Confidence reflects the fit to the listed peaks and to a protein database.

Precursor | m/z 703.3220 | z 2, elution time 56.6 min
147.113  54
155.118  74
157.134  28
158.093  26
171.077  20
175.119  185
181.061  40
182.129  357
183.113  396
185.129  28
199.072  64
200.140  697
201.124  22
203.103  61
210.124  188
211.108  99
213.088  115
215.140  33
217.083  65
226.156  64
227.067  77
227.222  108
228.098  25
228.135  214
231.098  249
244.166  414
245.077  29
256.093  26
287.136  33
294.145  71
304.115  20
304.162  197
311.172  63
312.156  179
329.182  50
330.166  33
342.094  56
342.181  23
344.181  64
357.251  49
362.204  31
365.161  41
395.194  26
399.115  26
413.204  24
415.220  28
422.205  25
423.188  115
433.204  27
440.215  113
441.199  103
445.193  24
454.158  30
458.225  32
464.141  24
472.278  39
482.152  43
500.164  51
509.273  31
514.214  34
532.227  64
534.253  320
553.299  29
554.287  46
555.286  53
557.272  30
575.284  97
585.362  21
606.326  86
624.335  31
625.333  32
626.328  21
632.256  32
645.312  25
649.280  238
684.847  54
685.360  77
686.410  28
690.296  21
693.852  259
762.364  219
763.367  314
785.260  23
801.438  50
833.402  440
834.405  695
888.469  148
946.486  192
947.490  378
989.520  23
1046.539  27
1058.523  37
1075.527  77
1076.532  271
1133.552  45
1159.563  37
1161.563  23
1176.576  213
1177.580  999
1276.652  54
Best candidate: EDDGTSDTIDIPK
Match probability: 0.90
Mods: none; Chemical formula: C57H92N14O27; Monoisotopic mass: 1404.6256 Da; Precursor error: +2.7 ppm; Bond coverage: 11 of 12; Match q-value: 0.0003; Taxon: Danio rerio; Observed mass: 1404.629 Da; Order not fixed by the main ion series: E1-D2
Marked peaks:
- y1, 147.113
- y2, 244.166
- y3, 357.251
- y4, 472.278
- y5, 585.362
- y6, 686.410
- y7, 801.438
- y8, 888.469
- y9, 989.520
- y10, 1046.539
- y11, 1161.563
- b2, 245.077
- y2-H2O, 226.156
- b2-H2O, 227.067
- b3-H2O, 342.094
- b4-H2O, 399.115
- b5-H2O, 500.164
- a2, 217.083
Likely co-fragmented peptide: QVTELAIDTEER, charge 2, m/z 702.36; its peaks: y1 175.119, b2 228.135, y2 304.162, b3 329.182, y3 433.204, b4 458.225, y4 534.253, y5 649.280, y6 762.364, y7 833.402, y8 946.486, y9 1075.527, y10 1176.576

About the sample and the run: Organism(s): Danio rerio. Proteolysis: trypsin. Fragmentation technique: HCD.